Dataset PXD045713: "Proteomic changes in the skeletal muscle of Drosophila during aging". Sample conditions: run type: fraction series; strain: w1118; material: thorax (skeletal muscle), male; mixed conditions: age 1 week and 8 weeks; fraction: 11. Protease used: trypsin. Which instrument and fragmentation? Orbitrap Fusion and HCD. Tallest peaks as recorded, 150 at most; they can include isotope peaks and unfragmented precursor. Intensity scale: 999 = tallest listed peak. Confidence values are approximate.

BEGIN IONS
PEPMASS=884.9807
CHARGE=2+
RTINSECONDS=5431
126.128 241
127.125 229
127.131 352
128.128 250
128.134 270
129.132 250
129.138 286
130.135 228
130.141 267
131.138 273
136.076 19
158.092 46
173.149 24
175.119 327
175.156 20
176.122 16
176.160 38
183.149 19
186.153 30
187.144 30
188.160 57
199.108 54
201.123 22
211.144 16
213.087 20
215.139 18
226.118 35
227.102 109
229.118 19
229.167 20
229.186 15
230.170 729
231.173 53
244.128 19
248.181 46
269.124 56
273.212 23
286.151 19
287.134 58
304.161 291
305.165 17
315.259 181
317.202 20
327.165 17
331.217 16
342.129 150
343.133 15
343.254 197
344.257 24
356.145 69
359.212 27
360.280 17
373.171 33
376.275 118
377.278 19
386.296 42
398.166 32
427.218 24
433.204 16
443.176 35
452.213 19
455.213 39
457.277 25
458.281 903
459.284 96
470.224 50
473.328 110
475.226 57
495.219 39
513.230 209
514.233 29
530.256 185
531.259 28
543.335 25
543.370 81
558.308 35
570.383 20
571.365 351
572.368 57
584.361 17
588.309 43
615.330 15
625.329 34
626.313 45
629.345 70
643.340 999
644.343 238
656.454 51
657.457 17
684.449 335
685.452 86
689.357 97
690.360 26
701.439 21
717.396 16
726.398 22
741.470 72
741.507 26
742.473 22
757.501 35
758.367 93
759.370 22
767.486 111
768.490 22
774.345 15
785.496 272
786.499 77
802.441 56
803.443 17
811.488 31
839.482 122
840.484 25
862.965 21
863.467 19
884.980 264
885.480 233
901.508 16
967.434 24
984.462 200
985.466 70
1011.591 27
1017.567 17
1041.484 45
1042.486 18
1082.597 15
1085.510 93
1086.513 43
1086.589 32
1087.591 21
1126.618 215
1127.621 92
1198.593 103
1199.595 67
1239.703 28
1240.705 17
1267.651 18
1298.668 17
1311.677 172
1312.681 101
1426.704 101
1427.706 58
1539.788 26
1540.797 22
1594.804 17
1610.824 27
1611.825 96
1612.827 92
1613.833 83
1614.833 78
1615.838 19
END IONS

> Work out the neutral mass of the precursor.
In daltons, 1767.947, from (m/z − 1.00728) × 2.

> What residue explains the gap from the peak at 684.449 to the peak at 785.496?
The gap amounts to 101.047; the matching residue is threonine (T) at residue mass 101.048.

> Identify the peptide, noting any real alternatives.
[TMT6plex]-IDILTPEDLPEER, firm

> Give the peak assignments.
m/z 126.13: reporter
m/z 127.13: reporter
m/z 127.13: reporter
m/z 128.13: reporter
m/z 128.13: reporter
m/z 129.13: reporter
m/z 129.14: reporter
m/z 130.14: reporter
m/z 130.14: reporter
m/z 131.14: reporter
m/z 158.09: y1-17
m/z 175.12: y1
m/z 176.12: y1+i
m/z 183.15: internal LP-28
m/z 187.14: internal LT-28
m/z 199.11: internal TP
m/z 201.12: internal DI-28
m/z 211.14: internal LP
m/z 215.14: internal LT
m/z 227.10: internal PE
m/z 229.12: internal DI
m/z 230.17: whole tag
m/z 231.17: whole tag+i
m/z 286.15: y2-18
m/z 287.13: y2-17
m/z 304.16: y2
m/z 305.17: y2+i
m/z 315.26: a1
m/z 342.13: internal PED
m/z 343.13: internal PED+i
m/z 343.25: b1
m/z 344.26: b1+i
m/z 356.15: internal PEE
m/z 433.20: y3
m/z 443.18: internal TPED
m/z 455.21: internal PEDL
m/z 458.28: b2
m/z 459.28: b2+i
m/z 513.23: y4-17
m/z 514.23: y4-17+i
m/z 530.26: y4
m/z 531.26: y4+i
m/z 543.37: a3
m/z 571.37: b3
m/z 572.37: b3+i
m/z 625.33: y5-18
m/z 626.31: y5-17
m/z 643.34: y5
m/z 644.34: y5+i
m/z 656.45: a4
m/z 657.46: a4+i
m/z 684.45: b4
m/z 685.45: b4+i
m/z 757.50: a5
m/z 758.37: y6
m/z 759.37: y6+i
m/z 767.49: b5-18
m/z 768.49: b5-18+i
m/z 785.50: b5
m/z 786.50: b5+i
m/z 884.98: parent^2
m/z 885.48: parent^2+i
m/z 967.43: y8-17
m/z 984.46: y8
m/z 985.47: y8+i
m/z 1011.59: b7
m/z 1085.51: y9
m/z 1086.51: y9+i
m/z 1126.62: b8
m/z 1127.62: b8+i
m/z 1198.59: y10
m/z 1199.60: y10+i
m/z 1239.70: b9
m/z 1240.71: b9+i
m/z 1311.68: y11
m/z 1312.68: y11+i
m/z 1426.70: y12
m/z 1427.71: y12+i

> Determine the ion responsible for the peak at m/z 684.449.
m/z 684.449 = b4; the first 4 residues (IDIL), charge 1+.

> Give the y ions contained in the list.
y1, y2, y3, y4, y5, y6, y8, y9, y10, y11 and y12.

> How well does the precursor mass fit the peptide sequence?
Expected m/z 884.9801; deviation +0.6 ppm.